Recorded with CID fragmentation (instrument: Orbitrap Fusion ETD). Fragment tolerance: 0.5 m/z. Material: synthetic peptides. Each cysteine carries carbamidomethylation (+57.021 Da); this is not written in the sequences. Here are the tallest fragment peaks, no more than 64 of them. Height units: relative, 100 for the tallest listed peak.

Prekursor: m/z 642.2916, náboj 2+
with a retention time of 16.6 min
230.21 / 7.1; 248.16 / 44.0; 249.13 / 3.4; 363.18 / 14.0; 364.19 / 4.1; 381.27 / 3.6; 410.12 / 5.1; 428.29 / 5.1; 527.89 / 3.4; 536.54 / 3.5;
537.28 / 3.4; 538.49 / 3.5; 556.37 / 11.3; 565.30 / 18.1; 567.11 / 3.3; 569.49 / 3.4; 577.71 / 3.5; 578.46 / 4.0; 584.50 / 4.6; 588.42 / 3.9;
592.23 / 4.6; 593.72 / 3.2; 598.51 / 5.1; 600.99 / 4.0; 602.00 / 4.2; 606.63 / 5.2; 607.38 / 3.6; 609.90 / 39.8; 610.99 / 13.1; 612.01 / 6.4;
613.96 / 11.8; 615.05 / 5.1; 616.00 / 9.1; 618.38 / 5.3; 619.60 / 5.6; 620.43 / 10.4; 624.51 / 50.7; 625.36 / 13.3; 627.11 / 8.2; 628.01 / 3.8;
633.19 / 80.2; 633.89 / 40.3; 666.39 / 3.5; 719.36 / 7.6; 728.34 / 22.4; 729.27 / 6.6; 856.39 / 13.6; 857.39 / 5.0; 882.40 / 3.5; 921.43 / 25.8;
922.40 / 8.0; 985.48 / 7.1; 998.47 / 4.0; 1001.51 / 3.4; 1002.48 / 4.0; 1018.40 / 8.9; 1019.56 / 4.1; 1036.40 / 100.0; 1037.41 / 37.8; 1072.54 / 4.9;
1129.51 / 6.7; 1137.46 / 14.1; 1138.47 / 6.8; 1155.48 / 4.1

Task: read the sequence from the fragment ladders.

Since the precursor at m/z 642.2916 has charge 2+, its neutral mass is 1282.569 Da.

y series, reading in from the C-terminus, initial value water plus a proton (19.018):
y2 248.16: +229.14 = a gap that may be D + N, or K/Q + T (this step gives no order)
y3 363.18: +115.02 = D
y5 565.30: +202.12 = a gap that may be A + M, or D + S, or T + T (this step gives no order)
y6 728.34: +163.04 = Y
y7 856.39: +128.05 = K/Q
y8 985.48: +129.09 = E
y9 1072.54: +87.06 = S
y10 1129.51: +56.97 = G
Last y ion to MH+: 154.07 = a gap that may be G + P (this step gives no order)

b series, read from the N-terminus, beginning at a proton (1.007):
b(n) 428.29: +427.28 = an open gap
b(n) 556.37: +128.08 = K/Q
b(n) 719.36: +162.99 = Y
b(n) 921.43: +202.07 = a gap that may be A + M, or D + S, or T + T (this step gives no order)
b(n) 1036.40: +114.97 = D
b(n) 1137.46: +101.06 = T
Remaining mass between the last b ion and MH+ - H2O: 128.11 = K/Q

Together the steps give [154.07]GSE(K/Q)Y[202.07]DT(K/Q), with each open stretch written as its mass.

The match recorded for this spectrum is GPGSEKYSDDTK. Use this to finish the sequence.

- GP: calculated 154.074, observed 154.07
- SD: calculated 202.059, observed 202.07
The whole peptide comes to 1282.568 Da, against 1282.569 measured.

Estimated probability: 0.99
Peak labels: 1036.40 is b10 | 633.19 is precursor-H2O++ | 248.16 is y2 | 1037.41 is b10 M+1 | 921.43 is b9 | 728.34 is y6 | 565.30 is y5 | 1137.46 is b11 | 363.18 is y3 | 856.39 is y7 | 613.96 is y11++ | 556.37 is b6 | 1018.40 is b10-H2O | 922.40 is b9 M+1 | 719.36 is b7 | 230.21 is y2-H2O | 985.48 is y8 | 1138.47 is b11 M+1 | 1129.51 is y10 | 729.27 is y6 M+1 | 410.12 is b5-H2O | 428.29 is b5 | 857.39 is y7 M+1 | 1072.54 is y9 | 364.19 is y3 M+1